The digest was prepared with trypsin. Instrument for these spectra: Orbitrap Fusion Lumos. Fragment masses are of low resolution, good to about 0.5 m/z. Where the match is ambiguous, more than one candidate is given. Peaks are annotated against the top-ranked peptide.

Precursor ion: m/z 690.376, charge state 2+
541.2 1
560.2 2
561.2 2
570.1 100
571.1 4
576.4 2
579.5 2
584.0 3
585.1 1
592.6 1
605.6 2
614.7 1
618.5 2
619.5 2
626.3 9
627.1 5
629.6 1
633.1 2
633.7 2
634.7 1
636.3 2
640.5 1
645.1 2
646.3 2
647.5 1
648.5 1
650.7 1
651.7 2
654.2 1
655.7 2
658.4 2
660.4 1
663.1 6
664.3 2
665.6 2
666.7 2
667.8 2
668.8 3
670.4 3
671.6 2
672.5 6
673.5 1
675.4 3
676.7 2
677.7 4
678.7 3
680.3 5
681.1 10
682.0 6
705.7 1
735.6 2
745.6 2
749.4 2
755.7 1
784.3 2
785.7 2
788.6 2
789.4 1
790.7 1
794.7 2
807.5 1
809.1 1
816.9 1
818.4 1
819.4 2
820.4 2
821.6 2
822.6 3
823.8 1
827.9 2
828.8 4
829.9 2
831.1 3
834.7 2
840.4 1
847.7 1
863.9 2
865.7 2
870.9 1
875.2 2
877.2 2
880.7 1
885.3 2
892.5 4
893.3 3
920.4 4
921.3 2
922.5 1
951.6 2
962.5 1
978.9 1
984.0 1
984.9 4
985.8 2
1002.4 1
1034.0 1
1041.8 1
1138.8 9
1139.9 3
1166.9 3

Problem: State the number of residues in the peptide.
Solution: Peptide length = 13 residues.

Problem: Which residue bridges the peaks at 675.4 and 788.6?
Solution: Gap 113.2: leucine or isoleucine (L/I), residue mass 113.1.

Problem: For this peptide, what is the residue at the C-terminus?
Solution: It is arginine (R).

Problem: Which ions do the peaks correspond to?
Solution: 675.4 = y_5, 788.6 = y_6 +L, 1138.8 = y_10, 570.1 = y_10^2, 626.3 = y_11^2 +L, 681.1 = p-H2O^2, 1139.9 = y_10 isotope

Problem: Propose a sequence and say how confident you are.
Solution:
1. GALPGPVLDWAQR, probability 90%

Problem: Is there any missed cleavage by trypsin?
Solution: Missed cleavages: none.

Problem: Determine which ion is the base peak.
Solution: Ion y_10^2 is the peak at m/z 570.1: the last 10 residues (PGPVLDWAQR), charge 2+.